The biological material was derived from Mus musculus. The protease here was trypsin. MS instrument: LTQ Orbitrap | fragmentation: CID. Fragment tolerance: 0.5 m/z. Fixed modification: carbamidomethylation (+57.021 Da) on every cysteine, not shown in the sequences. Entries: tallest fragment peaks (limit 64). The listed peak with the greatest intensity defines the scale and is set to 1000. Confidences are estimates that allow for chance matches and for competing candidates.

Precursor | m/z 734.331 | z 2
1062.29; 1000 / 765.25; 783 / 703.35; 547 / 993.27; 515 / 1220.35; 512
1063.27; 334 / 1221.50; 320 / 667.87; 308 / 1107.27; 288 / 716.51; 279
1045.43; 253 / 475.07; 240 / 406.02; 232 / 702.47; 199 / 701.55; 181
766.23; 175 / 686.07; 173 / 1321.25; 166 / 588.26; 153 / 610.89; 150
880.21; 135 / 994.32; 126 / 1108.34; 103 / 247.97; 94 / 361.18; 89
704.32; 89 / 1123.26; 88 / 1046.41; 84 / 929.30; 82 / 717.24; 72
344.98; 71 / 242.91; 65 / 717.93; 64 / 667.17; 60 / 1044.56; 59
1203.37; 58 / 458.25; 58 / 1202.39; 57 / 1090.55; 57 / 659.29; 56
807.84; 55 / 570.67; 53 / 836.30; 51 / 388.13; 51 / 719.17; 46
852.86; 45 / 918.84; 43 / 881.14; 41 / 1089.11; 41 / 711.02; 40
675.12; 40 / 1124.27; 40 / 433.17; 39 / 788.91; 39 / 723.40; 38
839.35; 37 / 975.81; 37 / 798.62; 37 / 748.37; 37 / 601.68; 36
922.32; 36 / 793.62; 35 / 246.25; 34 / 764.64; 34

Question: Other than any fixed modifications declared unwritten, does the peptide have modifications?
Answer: No, nothing to report.

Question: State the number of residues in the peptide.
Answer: 12 residues long.

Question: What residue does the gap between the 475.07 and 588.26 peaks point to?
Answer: The gap is 113.19, which matches leucine or isoleucine (L/I), residue mass 113.08.

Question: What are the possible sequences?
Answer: {"ELYPDFDLNLND": 0.90}

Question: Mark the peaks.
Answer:
1062.29: y9
765.25: b6
703.35: y6
993.27: b8
1220.35: b10
1063.27: y9+i
1221.50: b10+i
1107.27: b9
475.07: y4
406.02: b3
766.23: b6+i
686.07: y6-NH3
588.26: y5
880.21: b7
994.32: b8+i
1108.34: b9+i
247.97: y2
361.18: y3
704.32: y6+i
242.91: b2
1203.37: b10-NH3
1202.39: b10-H2O
388.13: b3-H2O
881.14: b7+i